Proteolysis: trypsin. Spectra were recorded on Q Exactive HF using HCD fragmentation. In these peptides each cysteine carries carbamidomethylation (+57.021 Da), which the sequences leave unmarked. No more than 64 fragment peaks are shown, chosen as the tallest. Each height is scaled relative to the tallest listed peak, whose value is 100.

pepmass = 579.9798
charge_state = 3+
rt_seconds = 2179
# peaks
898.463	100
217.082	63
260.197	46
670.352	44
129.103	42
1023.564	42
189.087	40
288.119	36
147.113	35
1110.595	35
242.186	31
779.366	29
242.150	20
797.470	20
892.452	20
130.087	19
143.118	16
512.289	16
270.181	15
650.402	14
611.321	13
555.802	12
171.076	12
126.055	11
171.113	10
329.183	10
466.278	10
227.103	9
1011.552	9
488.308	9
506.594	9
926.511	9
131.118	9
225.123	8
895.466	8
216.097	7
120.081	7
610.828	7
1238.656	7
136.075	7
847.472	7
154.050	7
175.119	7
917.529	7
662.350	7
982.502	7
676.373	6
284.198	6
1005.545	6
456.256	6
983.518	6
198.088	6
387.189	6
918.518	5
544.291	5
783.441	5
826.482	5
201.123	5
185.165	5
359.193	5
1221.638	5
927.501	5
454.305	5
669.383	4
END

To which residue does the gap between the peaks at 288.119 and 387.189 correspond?
The two peaks differ by 99.070; this matches valine (V), residue mass 99.068.

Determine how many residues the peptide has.
Number of residues: 15.

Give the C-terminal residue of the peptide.
That is lysine (K).

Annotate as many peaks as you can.
147.113 y(1); 466.278 y(3); 650.402 y(5); 797.470 y(6); 926.511 y(7); 1023.564 y(8); 512.289 y(8)++; 1110.595 y(9); 555.802 y(9)++; 1238.656 y(10); 676.373 y(11)++; 217.082 b(2); 288.119 b(3); 387.189 b(4); 129.103 y(1)-H2O; 130.087 y(1)-NH3; 1005.545 y(8)-H2O; 1221.638 y(10)-NH3; 610.828 y(10)-H2O++; 611.321 y(10)-NH3++; 189.087 a(2); 359.193 a(4); 143.118 internal AV-CO; 171.113 internal AV; 198.088 internal QS-H2O; 216.097 internal QS; 227.103 internal PE; 242.150 internal LQ; 284.198 internal AVL; 329.183 internal LQS; 120.081 imm. F; 136.075 imm. Y

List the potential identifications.
SEAVLQSPEFAIYRK (almost certain, 99%)